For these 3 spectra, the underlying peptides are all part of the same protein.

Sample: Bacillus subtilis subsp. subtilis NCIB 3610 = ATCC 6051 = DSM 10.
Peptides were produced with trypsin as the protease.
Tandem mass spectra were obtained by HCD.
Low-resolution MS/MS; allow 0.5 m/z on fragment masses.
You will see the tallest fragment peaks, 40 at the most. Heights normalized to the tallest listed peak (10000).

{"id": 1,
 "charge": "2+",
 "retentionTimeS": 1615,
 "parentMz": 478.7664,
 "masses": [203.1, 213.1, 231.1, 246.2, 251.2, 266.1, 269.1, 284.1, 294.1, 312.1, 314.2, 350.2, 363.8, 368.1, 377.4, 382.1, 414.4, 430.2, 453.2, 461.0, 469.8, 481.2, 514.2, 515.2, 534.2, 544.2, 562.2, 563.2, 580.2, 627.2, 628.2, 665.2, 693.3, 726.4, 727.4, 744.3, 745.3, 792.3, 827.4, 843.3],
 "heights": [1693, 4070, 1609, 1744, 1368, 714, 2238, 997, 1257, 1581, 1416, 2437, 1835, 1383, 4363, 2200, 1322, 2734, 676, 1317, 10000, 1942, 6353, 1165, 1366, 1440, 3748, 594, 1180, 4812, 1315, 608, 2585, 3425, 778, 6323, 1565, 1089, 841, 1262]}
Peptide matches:
* ETVLHMVK	99%
Fragment assignments:
m/z 203.1: a2
m/z 213.1: b2-H2O
m/z 231.1: b2
m/z 246.2: y2
m/z 312.1: b3-H2O
m/z 314.2: y5 2+
m/z 363.8: y6 2+
m/z 377.4: y3
m/z 414.4: y7 2+
m/z 469.8: p-H2O 2+
m/z 514.2: y4
m/z 515.2: y4 13C
m/z 562.2: b5-H2O
m/z 580.2: b5
m/z 627.2: y5
m/z 628.2: y5 13C
m/z 693.3: b6-H2O
m/z 726.4: y6
m/z 727.4: y6 13C
m/z 792.3: b7-H2O
m/z 827.4: y7

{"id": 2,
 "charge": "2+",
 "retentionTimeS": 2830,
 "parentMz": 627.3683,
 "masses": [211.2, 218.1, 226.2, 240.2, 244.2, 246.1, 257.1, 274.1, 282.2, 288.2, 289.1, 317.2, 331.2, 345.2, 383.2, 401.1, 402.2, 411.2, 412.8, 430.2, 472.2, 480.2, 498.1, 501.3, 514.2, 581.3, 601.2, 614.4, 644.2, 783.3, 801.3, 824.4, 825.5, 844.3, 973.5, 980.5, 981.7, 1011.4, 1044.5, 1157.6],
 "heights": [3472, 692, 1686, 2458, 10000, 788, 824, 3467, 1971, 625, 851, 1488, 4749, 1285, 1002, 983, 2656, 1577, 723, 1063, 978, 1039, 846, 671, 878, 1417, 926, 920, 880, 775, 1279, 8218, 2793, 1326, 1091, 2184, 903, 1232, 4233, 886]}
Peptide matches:
* LC(+57.02)GVPILGVTPK	99%
Fragment assignments:
m/z 226.2: y2-H2O
m/z 244.2: y2
m/z 246.1: a2
m/z 257.1: b2-NH3
m/z 274.1: b2
m/z 331.2: b3
m/z 345.2: y3
m/z 402.2: a4
m/z 412.8: y8 2+
m/z 430.2: b4
m/z 501.3: y5
m/z 614.4: y6
m/z 824.4: y8
m/z 825.5: y8 13C
m/z 980.5: y10
m/z 981.7: y10 13C

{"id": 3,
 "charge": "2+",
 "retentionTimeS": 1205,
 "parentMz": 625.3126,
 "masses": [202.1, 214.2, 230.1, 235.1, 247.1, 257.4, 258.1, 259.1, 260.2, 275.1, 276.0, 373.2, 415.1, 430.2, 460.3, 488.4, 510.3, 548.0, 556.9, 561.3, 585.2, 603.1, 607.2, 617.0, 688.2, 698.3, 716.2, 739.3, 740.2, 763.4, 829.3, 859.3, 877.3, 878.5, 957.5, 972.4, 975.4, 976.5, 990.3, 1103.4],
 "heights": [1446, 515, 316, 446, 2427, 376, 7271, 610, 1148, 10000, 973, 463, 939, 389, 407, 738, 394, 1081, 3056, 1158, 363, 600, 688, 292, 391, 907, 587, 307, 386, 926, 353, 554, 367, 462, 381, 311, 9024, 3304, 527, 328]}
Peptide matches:
* HHPDSDTSLLK	99%
Fragment assignments:
m/z 247.1: a2
m/z 260.2: y2
m/z 275.1: b2
m/z 373.2: y3
m/z 460.3: y4
m/z 488.4: y9 2+
m/z 548.0: y10-H2O 2+
m/z 556.9: y10 2+
m/z 561.3: y5
m/z 763.4: y7
m/z 859.3: b8-H2O
m/z 877.3: b8
m/z 878.5: y8
m/z 957.5: y9-H2O
m/z 972.4: b9-H2O
m/z 975.4: y9
m/z 976.5: y9 13C
m/z 990.3: b9
m/z 1103.4: b10

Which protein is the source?
ATP-dependent dethiobiotin synthetase BioD (bioD, P53558).

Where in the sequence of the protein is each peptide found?
HHPDSDTSLLK (46-56), LCGVPILGVTPK (192-203), ETVLHMVK (210-217).

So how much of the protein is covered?
The sequence coverage is 31 of 231 residues, equal to 13%.